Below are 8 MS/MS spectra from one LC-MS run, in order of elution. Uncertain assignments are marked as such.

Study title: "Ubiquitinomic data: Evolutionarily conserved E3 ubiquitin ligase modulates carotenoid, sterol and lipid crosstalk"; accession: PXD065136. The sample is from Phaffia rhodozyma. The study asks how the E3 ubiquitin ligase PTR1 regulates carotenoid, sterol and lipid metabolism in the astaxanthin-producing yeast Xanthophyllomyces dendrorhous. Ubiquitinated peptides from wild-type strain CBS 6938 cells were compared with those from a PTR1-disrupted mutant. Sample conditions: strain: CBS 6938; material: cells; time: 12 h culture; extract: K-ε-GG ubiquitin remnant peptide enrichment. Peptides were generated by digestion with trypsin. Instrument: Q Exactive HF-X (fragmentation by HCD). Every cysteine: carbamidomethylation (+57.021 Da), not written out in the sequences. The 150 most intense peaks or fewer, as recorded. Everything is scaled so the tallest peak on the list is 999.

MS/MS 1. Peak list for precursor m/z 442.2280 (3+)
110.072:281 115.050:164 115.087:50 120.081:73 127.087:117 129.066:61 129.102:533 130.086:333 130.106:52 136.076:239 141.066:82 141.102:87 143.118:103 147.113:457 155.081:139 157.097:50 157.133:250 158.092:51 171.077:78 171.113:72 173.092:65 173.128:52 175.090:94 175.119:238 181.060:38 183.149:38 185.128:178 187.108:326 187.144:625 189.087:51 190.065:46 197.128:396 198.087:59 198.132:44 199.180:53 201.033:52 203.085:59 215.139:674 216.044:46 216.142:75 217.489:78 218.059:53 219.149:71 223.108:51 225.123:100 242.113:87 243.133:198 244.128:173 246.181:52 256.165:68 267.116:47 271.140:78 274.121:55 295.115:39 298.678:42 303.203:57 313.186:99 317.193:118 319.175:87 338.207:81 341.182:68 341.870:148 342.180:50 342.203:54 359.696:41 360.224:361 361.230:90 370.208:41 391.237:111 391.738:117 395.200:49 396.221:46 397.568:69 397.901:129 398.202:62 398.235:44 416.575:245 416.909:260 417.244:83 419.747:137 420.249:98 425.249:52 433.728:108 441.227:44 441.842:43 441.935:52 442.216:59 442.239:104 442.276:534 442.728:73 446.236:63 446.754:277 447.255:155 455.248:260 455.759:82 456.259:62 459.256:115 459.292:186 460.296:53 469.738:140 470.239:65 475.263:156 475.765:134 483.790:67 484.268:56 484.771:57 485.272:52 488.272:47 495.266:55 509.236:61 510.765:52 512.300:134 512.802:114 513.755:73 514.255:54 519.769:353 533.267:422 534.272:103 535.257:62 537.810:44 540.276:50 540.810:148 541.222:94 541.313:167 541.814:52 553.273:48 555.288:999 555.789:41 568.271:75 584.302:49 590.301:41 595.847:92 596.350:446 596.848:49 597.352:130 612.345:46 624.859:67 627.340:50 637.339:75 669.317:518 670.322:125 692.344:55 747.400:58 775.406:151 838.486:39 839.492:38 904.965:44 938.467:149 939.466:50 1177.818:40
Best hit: LAAMYK[GG]SEAAR, 90%
Mods: a diglycine remnant of ubiquitin on K6; Source protein: 40S ribosomal protein S24 (A0A0F7SHV2); Precursor neutral mass: 1323.662 Da; Stretches of unproven order: L1-A2
Assigned peaks: 136.076 (imm. Y), 157.133 (a2), 158.092 (y1-NH3), 175.119 (y1), 185.128 (b2), 256.165 (b3), 317.193 (y3), 446.236 (y4), 469.738 (y7^2+), 470.239 (y7^2+ isotope), 533.267 (y5), 534.272 (y5 isotope), 535.257 (y8^2+), 775.406 (y6), 938.467 (y7), 939.466 (y7 isotope)

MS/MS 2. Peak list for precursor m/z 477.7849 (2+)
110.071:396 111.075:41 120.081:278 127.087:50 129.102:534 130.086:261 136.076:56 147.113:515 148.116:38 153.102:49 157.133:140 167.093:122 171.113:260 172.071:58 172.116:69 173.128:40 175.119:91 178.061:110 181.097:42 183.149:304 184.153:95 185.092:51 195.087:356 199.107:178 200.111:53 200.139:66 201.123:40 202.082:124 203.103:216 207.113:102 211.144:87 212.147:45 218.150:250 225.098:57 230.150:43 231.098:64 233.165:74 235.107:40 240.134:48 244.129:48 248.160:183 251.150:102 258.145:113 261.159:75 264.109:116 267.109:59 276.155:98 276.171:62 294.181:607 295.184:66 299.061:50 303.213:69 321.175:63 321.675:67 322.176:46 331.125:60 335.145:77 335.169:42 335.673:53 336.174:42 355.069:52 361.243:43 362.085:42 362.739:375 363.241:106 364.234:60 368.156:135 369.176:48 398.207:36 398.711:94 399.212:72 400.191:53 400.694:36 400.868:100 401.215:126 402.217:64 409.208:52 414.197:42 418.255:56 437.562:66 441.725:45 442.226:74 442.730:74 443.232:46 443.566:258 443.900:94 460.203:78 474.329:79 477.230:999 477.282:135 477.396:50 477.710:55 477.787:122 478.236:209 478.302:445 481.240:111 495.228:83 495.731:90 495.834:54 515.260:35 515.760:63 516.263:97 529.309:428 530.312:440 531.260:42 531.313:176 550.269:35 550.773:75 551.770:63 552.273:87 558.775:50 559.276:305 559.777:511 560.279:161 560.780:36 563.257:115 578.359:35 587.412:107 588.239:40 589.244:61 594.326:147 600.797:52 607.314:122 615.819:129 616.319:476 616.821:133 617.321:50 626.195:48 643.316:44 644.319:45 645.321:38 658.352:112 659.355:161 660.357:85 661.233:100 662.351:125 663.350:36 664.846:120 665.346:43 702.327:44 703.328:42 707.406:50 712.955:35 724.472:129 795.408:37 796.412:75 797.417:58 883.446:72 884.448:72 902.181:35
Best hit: TEHLLITK, 99%
Mods: none; Source protein: YCII-related (A0A0F7SEQ9); Precursor neutral mass: 953.555 Da; Stretches of unproven order: T1-E2
Assigned peaks: 110.071 (imm. H), 111.075 (imm. H isotope), 129.102 (y1-H2O), 130.086 (y1-NH3), 147.113 (y1), 148.116 (y1 isotope), 203.103 (a2), 230.150 (y2-H2O), 231.098 (b2), 248.160 (y2), 361.243 (y3), 362.739 (y6^2+), 363.241 (y6^2+ isotope), 364.234 (internal HLL), 368.156 (b3), 418.255 (y7-H2O^2+), 474.329 (y4), 477.787 (precursor^2+), 481.240 (b4), 587.412 (y5), 594.326 (b5), 707.406 (b6), 724.472 (y6)

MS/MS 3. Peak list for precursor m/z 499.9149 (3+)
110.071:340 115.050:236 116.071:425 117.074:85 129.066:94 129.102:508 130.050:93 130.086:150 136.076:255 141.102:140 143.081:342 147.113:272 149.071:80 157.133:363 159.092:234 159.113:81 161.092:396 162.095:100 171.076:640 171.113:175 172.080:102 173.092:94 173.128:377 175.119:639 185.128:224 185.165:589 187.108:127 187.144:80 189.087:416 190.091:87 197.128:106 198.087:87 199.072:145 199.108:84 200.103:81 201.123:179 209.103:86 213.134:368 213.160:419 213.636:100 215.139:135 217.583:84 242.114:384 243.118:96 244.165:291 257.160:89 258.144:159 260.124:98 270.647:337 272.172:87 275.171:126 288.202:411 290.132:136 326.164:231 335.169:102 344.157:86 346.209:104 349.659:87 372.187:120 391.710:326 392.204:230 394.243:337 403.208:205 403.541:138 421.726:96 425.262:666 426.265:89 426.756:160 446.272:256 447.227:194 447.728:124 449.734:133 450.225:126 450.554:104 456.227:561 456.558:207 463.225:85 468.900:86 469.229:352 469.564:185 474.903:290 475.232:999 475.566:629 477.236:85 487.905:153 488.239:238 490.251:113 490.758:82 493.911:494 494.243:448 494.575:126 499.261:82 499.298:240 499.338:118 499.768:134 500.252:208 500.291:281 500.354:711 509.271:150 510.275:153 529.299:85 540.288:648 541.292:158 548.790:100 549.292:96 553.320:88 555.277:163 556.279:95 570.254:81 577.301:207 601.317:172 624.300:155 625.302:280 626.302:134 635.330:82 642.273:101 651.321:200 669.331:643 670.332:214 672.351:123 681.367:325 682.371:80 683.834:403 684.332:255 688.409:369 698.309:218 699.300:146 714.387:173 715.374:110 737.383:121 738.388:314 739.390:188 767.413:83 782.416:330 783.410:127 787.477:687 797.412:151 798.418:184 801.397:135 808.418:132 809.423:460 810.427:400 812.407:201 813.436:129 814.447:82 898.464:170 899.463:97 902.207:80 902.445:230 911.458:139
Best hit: QSEK[GG]ELEDHLR, 99%
Mods: a diglycine remnant of ubiquitin on K4; Source protein: Abc transporter (A0A0F7SPL0); Precursor neutral mass: 1496.723 Da; Stretches of unproven order: Q1-E3
Assigned peaks: 110.071 (imm. H), 175.119 (y1), 198.087 (b2-H2O), 199.072 (b2-NH3), 213.134 (y3^2+), 213.636 (y3^2+ isotope), 270.647 (y4^2+), 288.202 (y2), 326.164 (y5-H2O^2+), 335.169 (y5^2+), 349.659 (b5-H2O^2+), 391.710 (y6^2+), 425.262 (y3), 426.265 (y3 isotope), 447.227 (y7-H2O^2+), 447.728 (y7-H2O^2+ isotope), 493.911 (precursor-H2O^3+), 494.243 (precursor-H2O^3+ isotope), 494.575 (precursor-H2O^3+ 2nd isotope), 540.288 (y4), 541.292 (y4 isotope), 570.254 (b4-NH3), 577.301 (y8^2+), 651.321 (y5-H2O), 669.331 (y5), 670.332 (y5 isotope), 698.309 (b5-H2O), 699.300 (b5-NH3), 782.416 (y6), 911.458 (y7)
Probable co-eluting peptide: STALDYAQK, 2+, precursor 498.75. Ions: 147.113 (y1), 189.087 (b2), 260.124 (b3), 275.171 (y2), 346.209 (y3), 509.271 (y4), 624.300 (y5), 737.383 (y6), 808.418 (y7)

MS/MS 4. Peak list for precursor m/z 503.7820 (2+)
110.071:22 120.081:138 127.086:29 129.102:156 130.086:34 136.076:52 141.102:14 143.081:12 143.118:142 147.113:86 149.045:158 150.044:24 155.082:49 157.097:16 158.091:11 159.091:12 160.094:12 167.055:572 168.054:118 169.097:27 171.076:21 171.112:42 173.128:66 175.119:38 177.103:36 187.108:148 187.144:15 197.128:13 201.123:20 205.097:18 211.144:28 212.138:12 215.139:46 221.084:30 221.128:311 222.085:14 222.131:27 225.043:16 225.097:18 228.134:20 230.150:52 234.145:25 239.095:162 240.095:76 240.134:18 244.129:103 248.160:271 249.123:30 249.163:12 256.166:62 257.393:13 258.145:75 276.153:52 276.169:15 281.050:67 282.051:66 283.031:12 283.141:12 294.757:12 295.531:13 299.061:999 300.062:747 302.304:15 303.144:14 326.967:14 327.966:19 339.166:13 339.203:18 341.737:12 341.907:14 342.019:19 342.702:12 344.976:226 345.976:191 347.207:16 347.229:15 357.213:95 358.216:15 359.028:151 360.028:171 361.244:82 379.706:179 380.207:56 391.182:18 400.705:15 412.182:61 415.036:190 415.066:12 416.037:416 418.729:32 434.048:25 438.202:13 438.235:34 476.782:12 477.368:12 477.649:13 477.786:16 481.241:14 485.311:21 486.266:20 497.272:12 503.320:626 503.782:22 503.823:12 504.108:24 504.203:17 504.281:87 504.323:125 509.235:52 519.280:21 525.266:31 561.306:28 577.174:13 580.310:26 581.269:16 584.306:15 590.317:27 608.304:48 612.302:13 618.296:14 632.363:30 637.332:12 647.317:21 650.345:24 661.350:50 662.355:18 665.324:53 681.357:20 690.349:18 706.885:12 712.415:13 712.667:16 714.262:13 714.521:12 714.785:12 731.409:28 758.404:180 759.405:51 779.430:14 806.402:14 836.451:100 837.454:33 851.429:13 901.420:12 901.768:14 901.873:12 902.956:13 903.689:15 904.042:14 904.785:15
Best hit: GLGFIKDEK, 90%
Mods: none; Source protein: 2,3-bisphosphoglycerate-independent phosphoglycerate mutase (A0A0F7SGI1); Precursor neutral mass: 1005.549 Da; Stretches of unproven order: G1-L2
Assigned peaks: 120.081 (imm. F), 129.102 (y1-H2O), 130.086 (y1-NH3), 143.118 (a2), 147.113 (y1), 171.112 (b2), 228.134 (b3), 258.145 (y2-H2O), 276.153 (y2), 391.182 (y3), 418.729 (y7^2+), 503.782 (precursor^2+), 519.280 (y4), 632.363 (y5), 731.409 (b7), 779.430 (y6), 836.451 (y7), 837.454 (y7 isotope)
Probable co-eluting peptide: TFPANEISK, 2+, precursor 503.76. Ions: 234.145 (y2), 249.123 (b2), 347.229 (y3), 590.317 (y5), 661.350 (y6), 758.404 (y7)

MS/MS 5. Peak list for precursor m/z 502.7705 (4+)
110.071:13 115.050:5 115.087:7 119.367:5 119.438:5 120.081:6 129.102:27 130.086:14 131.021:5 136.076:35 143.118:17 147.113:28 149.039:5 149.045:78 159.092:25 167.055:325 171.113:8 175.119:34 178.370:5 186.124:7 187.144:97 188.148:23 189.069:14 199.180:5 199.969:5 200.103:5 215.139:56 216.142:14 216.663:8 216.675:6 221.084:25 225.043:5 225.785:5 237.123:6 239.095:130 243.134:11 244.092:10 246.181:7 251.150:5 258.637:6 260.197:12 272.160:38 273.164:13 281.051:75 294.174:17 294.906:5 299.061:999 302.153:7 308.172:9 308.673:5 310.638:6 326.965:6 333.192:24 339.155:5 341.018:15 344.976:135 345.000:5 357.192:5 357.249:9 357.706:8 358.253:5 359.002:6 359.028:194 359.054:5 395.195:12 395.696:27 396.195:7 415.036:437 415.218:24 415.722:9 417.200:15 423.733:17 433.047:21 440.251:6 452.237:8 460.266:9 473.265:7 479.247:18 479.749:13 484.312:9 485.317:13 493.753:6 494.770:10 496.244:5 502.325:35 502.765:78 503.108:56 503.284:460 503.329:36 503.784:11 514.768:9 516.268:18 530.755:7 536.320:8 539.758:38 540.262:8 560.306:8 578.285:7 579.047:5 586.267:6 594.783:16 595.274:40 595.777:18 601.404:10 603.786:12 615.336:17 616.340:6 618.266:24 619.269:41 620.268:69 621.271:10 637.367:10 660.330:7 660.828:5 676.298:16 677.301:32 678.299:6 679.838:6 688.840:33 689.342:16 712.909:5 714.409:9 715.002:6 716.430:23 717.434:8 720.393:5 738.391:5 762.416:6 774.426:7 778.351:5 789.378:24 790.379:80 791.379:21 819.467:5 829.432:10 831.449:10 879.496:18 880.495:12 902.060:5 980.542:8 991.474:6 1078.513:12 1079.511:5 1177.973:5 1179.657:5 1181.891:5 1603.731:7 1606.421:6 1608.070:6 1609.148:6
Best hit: AAHHVVVDQATYDK[GG]IVK, 90%
Mods: a diglycine remnant of ubiquitin on K14; Source protein: 40S ribosomal protein S25 (A0A0F7STQ1); Precursor neutral mass: 2007.053 Da; Stretches of unproven order: A1-H4, K14-I15
Assigned peaks: 110.071 (imm. H), 115.087 (a2), 129.102 (y1-H2O), 130.086 (y1-NH3), 136.076 (imm. Y), 147.113 (y1), 246.181 (y2), 258.637 (b5^2+), 308.172 (b6^2+), 308.673 (b6^2+ isotope), 357.706 (b7^2+), 415.218 (b8^2+), 415.722 (b8^2+ isotope), 417.200 (b4), 440.251 (y6^2+), 479.247 (b9^2+), 479.749 (b9^2+ isotope), 514.768 (b10^2+), 516.268 (b5), 601.404 (y4), 615.336 (b6), 616.340 (b6 isotope), 714.409 (b7), 716.430 (y5), 717.434 (y5 isotope), 738.391 (y12-NH3^2+), 829.432 (b8), 879.496 (y6), 880.495 (y6 isotope), 980.542 (y7)

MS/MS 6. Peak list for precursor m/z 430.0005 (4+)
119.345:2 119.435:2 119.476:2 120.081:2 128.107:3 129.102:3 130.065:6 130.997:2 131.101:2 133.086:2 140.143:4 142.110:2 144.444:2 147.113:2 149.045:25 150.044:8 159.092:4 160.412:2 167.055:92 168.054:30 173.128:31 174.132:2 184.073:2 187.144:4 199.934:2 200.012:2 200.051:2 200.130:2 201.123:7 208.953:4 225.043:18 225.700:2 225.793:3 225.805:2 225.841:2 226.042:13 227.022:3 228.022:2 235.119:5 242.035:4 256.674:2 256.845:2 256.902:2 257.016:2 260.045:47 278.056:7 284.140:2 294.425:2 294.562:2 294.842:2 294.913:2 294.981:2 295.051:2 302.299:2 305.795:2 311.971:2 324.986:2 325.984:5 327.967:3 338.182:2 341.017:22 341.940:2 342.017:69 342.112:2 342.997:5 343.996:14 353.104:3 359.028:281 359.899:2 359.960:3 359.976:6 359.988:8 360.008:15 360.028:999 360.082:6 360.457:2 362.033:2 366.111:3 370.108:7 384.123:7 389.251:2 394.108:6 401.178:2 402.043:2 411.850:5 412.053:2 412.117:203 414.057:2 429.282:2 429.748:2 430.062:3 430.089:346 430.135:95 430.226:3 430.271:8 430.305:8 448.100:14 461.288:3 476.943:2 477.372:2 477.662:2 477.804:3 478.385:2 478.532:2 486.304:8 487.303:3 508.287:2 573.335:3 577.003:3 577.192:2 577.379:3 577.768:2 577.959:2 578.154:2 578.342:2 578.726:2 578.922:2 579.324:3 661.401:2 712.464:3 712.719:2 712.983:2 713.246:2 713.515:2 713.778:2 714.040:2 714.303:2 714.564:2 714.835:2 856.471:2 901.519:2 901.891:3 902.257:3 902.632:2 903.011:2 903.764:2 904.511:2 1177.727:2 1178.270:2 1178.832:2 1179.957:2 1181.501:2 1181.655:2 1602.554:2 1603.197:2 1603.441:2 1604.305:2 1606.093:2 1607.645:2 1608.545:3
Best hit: SIVTPHLLPWSPK[GG]K, 30%; else SIVTPHLLPWSPKK[GG], 30%; else anything else, 40%
The doubt is over which residue is modified.
Precursor neutral mass: 1715.973 Da
Assigned peaks, assuming the first: 129.102 (y1-H2O), 147.113 (y1), 159.092 (imm. W), 173.128 (a2), 174.132 (a2 isotope), 201.123 (b2), 389.251 (y2), 486.304 (y3), 487.303 (y3 isotope), 573.335 (y4), 856.471 (y6)

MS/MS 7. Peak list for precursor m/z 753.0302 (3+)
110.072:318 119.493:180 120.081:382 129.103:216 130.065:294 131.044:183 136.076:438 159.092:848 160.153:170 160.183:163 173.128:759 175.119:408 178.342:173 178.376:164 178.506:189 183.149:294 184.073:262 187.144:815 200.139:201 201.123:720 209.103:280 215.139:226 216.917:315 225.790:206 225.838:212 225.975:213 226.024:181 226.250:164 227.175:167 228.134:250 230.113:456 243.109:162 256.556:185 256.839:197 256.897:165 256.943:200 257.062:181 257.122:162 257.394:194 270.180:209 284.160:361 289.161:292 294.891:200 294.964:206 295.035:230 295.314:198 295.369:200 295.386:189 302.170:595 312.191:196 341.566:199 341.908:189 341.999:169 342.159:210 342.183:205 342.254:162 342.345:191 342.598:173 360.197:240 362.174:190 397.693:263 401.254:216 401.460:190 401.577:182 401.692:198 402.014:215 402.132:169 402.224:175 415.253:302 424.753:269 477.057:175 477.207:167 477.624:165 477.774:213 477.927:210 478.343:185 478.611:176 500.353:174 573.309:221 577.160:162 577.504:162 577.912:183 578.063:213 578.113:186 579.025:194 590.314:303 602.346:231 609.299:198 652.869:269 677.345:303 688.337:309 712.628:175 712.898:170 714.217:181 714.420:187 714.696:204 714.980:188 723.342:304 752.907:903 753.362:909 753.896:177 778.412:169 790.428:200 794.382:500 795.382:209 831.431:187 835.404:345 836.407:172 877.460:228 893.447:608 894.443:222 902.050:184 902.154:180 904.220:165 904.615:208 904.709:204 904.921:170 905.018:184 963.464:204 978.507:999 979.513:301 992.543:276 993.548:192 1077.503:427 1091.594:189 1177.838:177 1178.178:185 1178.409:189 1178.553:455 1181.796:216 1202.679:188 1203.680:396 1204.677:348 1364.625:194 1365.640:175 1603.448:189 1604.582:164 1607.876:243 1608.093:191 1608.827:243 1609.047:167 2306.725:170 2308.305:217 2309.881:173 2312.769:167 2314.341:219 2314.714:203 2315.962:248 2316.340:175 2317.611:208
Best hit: HAASLENAVWTNQFDNVANR, 99%
Mods: none; Source protein: Cysteine synthase 1 (A0A0F7SJ35); Precursor neutral mass: 2256.069 Da; Stretches of unproven order: H1-A2, A3-E6, N16-V17
Assigned peaks: 110.072 (imm. H), 120.081 (imm. F), 159.092 (imm. W), 175.119 (y1), 209.103 (b2), 230.113 (internal AAS), 289.161 (y2), 360.197 (y3), 362.174 (b7^2+), 397.693 (b8^2+), 573.309 (y5), 609.299 (b6), 688.337 (y6), 723.342 (b7), 794.382 (b8), 795.382 (b8 isotope), 835.404 (y7), 836.407 (y7 isotope), 893.447 (b9), 894.443 (b9 isotope), 963.464 (y8), 1077.503 (y9), 1178.553 (y10), 1364.625 (y11), 1365.640 (y11 isotope)

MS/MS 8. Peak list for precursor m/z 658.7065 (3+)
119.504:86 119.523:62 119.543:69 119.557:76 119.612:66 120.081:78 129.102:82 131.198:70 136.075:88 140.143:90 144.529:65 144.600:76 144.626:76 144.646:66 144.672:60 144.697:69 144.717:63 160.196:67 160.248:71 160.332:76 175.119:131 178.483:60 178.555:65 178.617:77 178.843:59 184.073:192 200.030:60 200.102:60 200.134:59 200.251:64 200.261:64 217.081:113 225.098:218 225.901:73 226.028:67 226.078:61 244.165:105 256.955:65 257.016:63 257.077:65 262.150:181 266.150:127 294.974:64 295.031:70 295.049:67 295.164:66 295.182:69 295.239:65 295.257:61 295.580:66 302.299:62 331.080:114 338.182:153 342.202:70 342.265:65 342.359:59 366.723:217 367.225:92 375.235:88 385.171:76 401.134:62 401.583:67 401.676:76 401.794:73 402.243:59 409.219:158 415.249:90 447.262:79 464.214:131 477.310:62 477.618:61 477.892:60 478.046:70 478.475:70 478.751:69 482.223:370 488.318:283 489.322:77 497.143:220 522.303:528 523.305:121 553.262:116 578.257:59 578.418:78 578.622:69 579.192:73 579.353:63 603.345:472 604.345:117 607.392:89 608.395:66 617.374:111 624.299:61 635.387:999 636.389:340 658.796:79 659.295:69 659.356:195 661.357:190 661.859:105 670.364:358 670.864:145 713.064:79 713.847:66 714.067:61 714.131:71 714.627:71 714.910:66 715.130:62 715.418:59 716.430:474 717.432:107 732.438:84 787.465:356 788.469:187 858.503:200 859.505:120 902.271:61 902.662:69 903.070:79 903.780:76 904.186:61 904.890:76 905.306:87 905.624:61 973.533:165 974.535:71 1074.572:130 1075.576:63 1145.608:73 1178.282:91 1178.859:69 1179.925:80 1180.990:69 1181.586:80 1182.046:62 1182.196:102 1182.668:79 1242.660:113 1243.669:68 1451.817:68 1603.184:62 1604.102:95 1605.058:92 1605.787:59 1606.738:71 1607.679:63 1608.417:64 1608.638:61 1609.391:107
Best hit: SHLALLPPATDAAIDILSR, 99%
Mods: none; Source protein: Coatomer subunit epsilon (A0A0F7SEH7); Precursor neutral mass: 1973.098 Da; Stretches of unproven order: S1-H2
Assigned peaks: 175.119 (y1), 217.081 (internal TD), 225.098 (b2), 262.150 (y2), 266.150 (internal PPA), 338.182 (b3), 342.202 (internal IDI), 366.723 (b7^2+), 367.225 (b7^2+ isotope), 375.235 (y3), 385.171 (internal PATD), 409.219 (b4), 415.249 (b8^2+), 478.751 (y9-NH3^2+), 482.223 (internal PPATD), 488.318 (y4), 489.322 (y4 isotope), 522.303 (b5), 523.305 (b5 isotope), 553.262 (internal PPATDA), 603.345 (y5), 604.345 (y5 isotope), 607.392 (a6), 608.395 (a6 isotope), 617.374 (b6-H2O), 635.387 (b6), 636.389 (b6 isotope), 661.357 (y13-H2O^2+), 661.859 (y13-H2O^2+ isotope), 670.364 (y13^2+), 670.864 (y13^2+ isotope), 716.430 (y6), 717.432 (y6 isotope), 732.438 (b7), 787.465 (y7), 788.469 (y7 isotope), 858.503 (y8), 859.505 (y8 isotope), 973.533 (y9), 974.535 (y9 isotope), 1074.572 (y10), 1075.576 (y10 isotope), 1145.608 (y11), 1242.660 (y12), 1243.669 (y12 isotope)